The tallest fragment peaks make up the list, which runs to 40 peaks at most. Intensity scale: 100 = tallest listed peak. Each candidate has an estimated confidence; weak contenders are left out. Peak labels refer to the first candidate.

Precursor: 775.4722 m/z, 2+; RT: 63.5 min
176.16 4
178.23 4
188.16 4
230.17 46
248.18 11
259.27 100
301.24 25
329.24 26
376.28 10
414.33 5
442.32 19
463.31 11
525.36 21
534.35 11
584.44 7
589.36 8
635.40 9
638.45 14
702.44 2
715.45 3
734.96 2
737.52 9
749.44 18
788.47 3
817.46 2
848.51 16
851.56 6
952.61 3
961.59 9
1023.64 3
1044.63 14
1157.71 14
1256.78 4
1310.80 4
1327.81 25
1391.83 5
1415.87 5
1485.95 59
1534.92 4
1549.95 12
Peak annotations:
230.17	cleaved tag
329.24	b1
301.24	a1
525.36	b3-CH4SO
442.32	b2
749.44	y5
848.51	y6
1157.71	y9-CH4SO
638.45	b4-CH4SO
1044.63	y8-CH4SO
1549.95	p
463.31	y2
534.35	y3
376.28	y1
635.40	y4
737.52	b5-CH4SO
961.59	y7
589.36	b3
851.56	b6-CH4SO
414.33	a2
952.61	b7-CH4SO
1023.64	b8-CH4SO
702.44	b4
Interpretation: [+229.1629]-VLM[+15.9949]IVNTASK[+229.1629], 99%
Modifications: a TMT 6/10/11-plex tag on the N-terminus, oxidation on M3 and a TMT 6/10/11-plex tag on K10 | Precursor mass error: -1.1 ppm | Matched intensity: 56% | Backbone bonds with an ion: 9 of 9 | Source protein: Glutathione peroxidase homolog BsaA (bsaA, P52035) | Species: Bacillus subtilis | Observed mass: 1548.930 Da | Residues the ladder does not order: none

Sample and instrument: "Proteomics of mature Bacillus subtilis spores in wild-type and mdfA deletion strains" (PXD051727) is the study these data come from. Sampled organism(s): Bacillus subtilis PY79. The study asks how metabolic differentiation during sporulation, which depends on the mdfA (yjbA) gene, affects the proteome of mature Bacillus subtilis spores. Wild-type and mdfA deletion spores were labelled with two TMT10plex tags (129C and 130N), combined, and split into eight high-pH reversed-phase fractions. Digestion was done with trypsin. Acquired on Orbitrap Fusion.